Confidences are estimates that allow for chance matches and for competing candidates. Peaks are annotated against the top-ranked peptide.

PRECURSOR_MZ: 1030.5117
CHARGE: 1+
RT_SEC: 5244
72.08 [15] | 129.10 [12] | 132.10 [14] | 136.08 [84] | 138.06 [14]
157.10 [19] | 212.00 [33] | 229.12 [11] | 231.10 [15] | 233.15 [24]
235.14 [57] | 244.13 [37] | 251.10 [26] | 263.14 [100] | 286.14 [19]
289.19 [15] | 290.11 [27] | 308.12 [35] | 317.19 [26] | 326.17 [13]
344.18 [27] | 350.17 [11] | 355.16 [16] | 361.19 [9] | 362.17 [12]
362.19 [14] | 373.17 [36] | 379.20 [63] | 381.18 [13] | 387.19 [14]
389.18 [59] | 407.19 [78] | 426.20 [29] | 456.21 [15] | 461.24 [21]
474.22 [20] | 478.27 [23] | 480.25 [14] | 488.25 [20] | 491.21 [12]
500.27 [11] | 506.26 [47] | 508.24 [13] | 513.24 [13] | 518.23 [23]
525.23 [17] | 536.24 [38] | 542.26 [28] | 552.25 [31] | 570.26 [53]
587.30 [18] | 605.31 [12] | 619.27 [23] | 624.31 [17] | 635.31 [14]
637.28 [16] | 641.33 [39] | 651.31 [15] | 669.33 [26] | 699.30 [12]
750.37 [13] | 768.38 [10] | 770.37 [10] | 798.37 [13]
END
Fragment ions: 72.08 is Imm-V, 132.10 is y1, 136.08 is Imm-Y, 233.15 is y2, 235.14 is a2, 244.13 is SGV internal, 263.14 is b2, 286.14 is GVE internal, 290.11 is YSG-H2O internal, 308.12 is YSG internal, 344.18 is y3-H2O, 350.17 is VYS internal, 362.19 is y3, 373.17 is SGVE internal, 387.19 is GVET internal, 407.19 is VYSG internal, 426.20 is b3, 500.27 is y5-H2O, 513.24 is b4, 542.26 is a5, 552.25 is b5-H2O, 570.26 is b5, 587.30 is y6-H2O, 605.31 is y6, 641.33 is a6, 651.31 is b6-H2O, 669.33 is b6, 750.37 is y7-H2O, 768.38 is y7, 770.37 is a7, 798.37 is b7
Sequence: YVYSGVETL
Chance of being right: 99%
Next best: none in contention
Monoisotopic mass: 1029.5019 Da; Precursor error: +2.5 ppm; Explained intensity: 57%; From protein: Endonuclease 8-like 3 (NEIL3, Q8TAT5); Species: Homo sapiens; Residues whose order the peaks leave open: Y1-V2

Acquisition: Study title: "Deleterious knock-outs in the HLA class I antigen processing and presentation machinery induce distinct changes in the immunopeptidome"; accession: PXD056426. This one is from Homo sapiens. Keep in mind that nobody digested this sample with a protease before measuring it. The instrument was Q Exactive HF, and the fragmentation method was HCD.